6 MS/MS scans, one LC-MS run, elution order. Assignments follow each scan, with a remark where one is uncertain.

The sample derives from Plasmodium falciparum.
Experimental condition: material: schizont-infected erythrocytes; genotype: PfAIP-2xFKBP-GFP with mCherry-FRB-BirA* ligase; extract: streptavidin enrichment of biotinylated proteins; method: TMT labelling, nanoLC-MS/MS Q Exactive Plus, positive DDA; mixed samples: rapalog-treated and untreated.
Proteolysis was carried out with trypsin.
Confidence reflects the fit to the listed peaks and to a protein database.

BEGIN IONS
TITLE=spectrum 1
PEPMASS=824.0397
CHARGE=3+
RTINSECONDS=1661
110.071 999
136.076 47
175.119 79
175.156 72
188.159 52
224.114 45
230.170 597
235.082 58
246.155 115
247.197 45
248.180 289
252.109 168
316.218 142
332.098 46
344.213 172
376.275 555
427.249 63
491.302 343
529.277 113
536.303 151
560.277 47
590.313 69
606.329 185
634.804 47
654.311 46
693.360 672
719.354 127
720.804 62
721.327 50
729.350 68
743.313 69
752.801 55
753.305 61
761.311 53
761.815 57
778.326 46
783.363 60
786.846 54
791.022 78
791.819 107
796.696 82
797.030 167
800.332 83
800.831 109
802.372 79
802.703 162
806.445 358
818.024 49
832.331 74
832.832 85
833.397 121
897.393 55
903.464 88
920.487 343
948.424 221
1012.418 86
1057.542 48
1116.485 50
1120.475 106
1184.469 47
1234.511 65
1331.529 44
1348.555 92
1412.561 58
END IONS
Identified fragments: 110.071 H immonium | 693.360 y4 | 230.170 whole tag | 376.275 y1 | 806.445 y5 | 491.302 y2 | 920.487 y6 | 948.424 b6-CH4SO | 606.329 y3 | 344.213 b1 | 252.109 int. NH | 802.703 parent-CH4SO+++ M+1 | 316.218 a1 | 719.354 b4-CH4SO | 246.155 y2++ | 529.277 y7++ | 1120.475 b8-CH4SO | 1348.555 b10-CH4SO | 903.464 y6-NH3 | 1012.418 b6 | 832.832 b12++ M+1 | 802.372 parent-CH4SO+++ | 832.331 b12++ | 590.313 b3-CH4SO | 729.350 y11++ | 1234.511 b9-CH4SO | 427.249 b2-CH4SO | 1412.561 b10 | 818.024 parent-NH3+++ | 1057.542 y7 | 136.076 Y immonium | 1184.469 b8 | 634.804 y9-NH3++ | 654.311 b3 | 224.114 int. NH-CO
ID: (tmt)-NM(ox)YEN(deam)NGDNNHNISDDK(tmt) at M+1
P(correct): 55%
Also possible: (tmt)-NM(ox)YENNGDNN(deam)HNISDDK(tmt) at M+1 15%; (tmt)-NM(ox)YENN(deam)GDNN(deam)HNISDDK(tmt) 10%; (tmt)-NM(ox)YENN(deam)GDN(deam)NHNISDDK(tmt) 10%

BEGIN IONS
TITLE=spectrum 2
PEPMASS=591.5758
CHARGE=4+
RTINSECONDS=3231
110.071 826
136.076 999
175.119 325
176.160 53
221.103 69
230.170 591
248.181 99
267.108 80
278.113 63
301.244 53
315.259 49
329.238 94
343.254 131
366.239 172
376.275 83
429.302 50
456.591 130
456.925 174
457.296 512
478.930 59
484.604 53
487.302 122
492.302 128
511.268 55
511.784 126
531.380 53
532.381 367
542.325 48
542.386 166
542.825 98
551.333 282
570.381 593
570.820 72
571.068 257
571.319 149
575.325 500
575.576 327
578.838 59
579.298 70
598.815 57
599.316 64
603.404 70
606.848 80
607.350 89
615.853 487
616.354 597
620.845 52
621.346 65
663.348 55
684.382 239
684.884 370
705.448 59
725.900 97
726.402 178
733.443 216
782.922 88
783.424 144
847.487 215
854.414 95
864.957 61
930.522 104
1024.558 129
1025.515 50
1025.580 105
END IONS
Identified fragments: 136.076 Y immonium | 110.071 H immonium | 616.354 y8++ M+1 | 570.381 b3 | 230.170 whole tag | 457.296 b2 | 615.853 y8++ | 684.884 y9++ M+1 | 532.381 y2 | 175.119 y1 | 551.333 y7++ | 684.382 y9++ | 733.443 b4 | 847.487 b5 | 456.925 y9+++ M+1 | 366.239 y4++ | 542.386 a3 | 343.254 b1 | 456.591 y9+++ | 487.302 y6++ | 930.522 b6-CH4SO | 542.825 y7-H2O++ M+1 | 607.350 y8-H2O++ M+1 | 606.848 y8-H2O++ | 267.108 int. HE | 278.113 int. YN | 705.448 a4 | 429.302 a2 | 315.259 a1 | 542.325 y7-H2O++
ID: (tmt)-LNLYNM(ox)HEQIEQAK(tmt)R at M+2
P(correct): 99%

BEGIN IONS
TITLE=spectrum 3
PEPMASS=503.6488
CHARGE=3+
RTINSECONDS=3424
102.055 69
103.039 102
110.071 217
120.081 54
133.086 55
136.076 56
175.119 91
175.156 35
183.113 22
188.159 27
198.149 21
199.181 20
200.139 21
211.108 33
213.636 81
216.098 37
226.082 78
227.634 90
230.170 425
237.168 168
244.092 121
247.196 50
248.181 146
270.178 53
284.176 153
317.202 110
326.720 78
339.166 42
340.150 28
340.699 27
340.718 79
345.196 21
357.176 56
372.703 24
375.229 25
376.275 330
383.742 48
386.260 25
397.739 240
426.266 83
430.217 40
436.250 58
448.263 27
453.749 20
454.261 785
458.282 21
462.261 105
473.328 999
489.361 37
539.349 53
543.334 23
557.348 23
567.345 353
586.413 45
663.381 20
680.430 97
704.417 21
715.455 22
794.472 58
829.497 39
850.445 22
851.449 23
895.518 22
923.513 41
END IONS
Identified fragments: 473.328 y2 | 454.261 b2 | 230.170 whole tag | 567.345 b3 | 376.275 y1 | 397.739 b5++ | 110.071 H immonium | 237.168 y2++ | 284.176 b3++ | 244.092 int. NE | 317.202 b1 | 462.261 b6++ | 680.430 b4 | 227.634 b2++ | 426.266 a2 | 340.718 b4++ | 226.082 int. NE-H2O | 102.055 E immonium | 436.250 b2-H2O | 794.472 b5 | 357.176 int. INE | 539.349 a3 | 586.413 y3 | 339.166 int. INE-H2O | 923.513 b6 | 829.497 y5 | 216.098 int. NE-CO | 895.518 a6 | 715.455 y4 | 453.749 b6-NH3++
ID: (tmt)-SHIINELPK(tmt)
P(correct): 99%
Error: +7.8 ppm
Cleavage: one end was not made by the enzyme

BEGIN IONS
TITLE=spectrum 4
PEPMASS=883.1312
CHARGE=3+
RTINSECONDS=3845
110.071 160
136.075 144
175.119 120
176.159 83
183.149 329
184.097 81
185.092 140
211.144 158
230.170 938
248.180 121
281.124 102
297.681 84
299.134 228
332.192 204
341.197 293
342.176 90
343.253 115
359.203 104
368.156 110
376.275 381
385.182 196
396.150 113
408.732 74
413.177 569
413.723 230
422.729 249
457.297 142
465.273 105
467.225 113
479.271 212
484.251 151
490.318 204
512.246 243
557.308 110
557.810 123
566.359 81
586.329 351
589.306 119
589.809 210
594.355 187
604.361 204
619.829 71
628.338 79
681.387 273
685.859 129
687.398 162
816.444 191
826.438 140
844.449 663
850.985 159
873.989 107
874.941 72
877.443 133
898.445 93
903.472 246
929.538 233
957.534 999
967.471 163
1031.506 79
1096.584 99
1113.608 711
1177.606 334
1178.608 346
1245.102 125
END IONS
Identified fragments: 957.534 b6 | 230.170 whole tag | 1113.608 y8-CH4SO | 844.449 b5 | 376.275 y1 | 1178.608 y8 M+1 | 1177.606 y8 | 183.149 int. IP-CO | 341.197 b4++ | 681.387 b4 | 422.729 b5++ | 903.472 y6-CH4SO | 929.538 a6 | 413.723 b5-H2O++ | 299.134 int. PSN | 479.271 b6++ | 589.809 y8++ M+1 | 332.192 b4-H2O++ | 490.318 y2 | 604.361 y3 | 816.444 y5-CH4SO | 594.355 b3 | 967.471 y6 | 687.398 y4-CH4SO | 110.071 H immonium | 211.144 int. IP | 136.075 Y immonium | 457.297 b2 | 185.092 int. PS | 826.438 b5-H2O | 557.810 y8-CH4SO++ M+1 | 589.306 y8++ | 343.253 b1 | 557.308 y8-CH4SO++ | 281.124 int. PSN-H2O | 297.681 b3++ | 566.359 a3 | 628.338 b9++
ID: (tmt)-LNHSYIPSNN(deam)VPLSEM(ox)NNK(tmt) at M+1
P(correct): 50%
Also possible: (tmt)-LNHSYIPSNNVPLSEM(ox)NNK(tmt) at M+2 35%; (tmt)-LNHSYIPSN(deam)NVPLSEM(ox)NNK(tmt) at M+1 5%
A deamidated peptide is hard to tell from a heavier isotope of the unmodified one.

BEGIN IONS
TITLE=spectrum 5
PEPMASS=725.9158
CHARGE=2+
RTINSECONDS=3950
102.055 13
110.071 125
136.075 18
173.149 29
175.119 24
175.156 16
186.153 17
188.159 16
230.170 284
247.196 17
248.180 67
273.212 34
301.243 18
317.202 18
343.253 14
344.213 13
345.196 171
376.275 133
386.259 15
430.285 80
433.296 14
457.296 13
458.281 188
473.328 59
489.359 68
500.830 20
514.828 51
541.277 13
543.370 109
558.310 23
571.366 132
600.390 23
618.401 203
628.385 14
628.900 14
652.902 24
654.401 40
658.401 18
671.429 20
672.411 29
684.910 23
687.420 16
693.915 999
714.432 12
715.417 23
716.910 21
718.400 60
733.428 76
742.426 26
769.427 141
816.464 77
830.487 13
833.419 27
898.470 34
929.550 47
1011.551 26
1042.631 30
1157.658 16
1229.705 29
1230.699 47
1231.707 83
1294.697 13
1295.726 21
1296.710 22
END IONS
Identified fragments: 693.915 parent-CH4SO++ | 230.170 whole tag | 618.401 y3 | 458.281 b2 | 345.196 b1 | 769.427 b5-CH4SO | 376.275 y1 | 571.366 b3 | 543.370 a3 | 430.285 a2 | 816.464 y5-CH4SO | 733.428 y4 | 489.359 y2 | 718.400 b4 | 929.550 y6-CH4SO | 654.401 b4-CH4SO | 898.470 b6-CH4SO | 1042.631 y7-CH4SO | 833.419 b5 | 1011.551 b7-CH4SO | 600.390 y3-H2O | 715.417 y4-H2O | 716.910 parent-H2O++ | 317.202 a1 | 102.055 E immonium
ID: (tmt)-DIIM(ox)N(deam)EIK(tmt)
P(correct): 99%
Error: +1.1 ppm

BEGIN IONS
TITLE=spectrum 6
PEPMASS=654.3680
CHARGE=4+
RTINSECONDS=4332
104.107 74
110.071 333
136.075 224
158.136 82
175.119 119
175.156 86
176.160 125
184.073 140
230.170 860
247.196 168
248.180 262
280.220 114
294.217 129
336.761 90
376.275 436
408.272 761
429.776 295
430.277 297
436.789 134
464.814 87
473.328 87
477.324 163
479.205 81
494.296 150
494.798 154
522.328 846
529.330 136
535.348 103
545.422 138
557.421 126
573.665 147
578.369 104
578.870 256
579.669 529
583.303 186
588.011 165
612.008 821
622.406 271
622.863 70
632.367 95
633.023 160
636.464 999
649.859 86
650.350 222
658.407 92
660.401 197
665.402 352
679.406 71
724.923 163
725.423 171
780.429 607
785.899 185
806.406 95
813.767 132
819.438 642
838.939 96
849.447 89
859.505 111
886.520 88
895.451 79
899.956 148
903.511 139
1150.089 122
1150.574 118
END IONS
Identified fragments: 230.170 whole tag | 522.328 b5++ | 612.008 b11+++ | 408.272 b3++ | 780.429 y5 | 376.275 y1 | 665.402 y4 | 578.870 b6++ | 136.075 Y immonium | 650.350 b12+++ | 660.401 b7++ | 583.303 y8++ | 785.899 y11++ | 725.423 b8++ M+1 | 477.324 y2 | 724.923 b8++ | 899.956 y13++ | 573.665 b10+++ | 294.217 b1++ | 578.369 y3 | 464.814 b4++ | 649.859 parent-NH3++++ | 895.451 y6
ID: (tmt)-K(tmt)LDLDLYENRN(deam)DSTTK(tmt) at M+1
P(correct): 85%
Also possible: something else 15%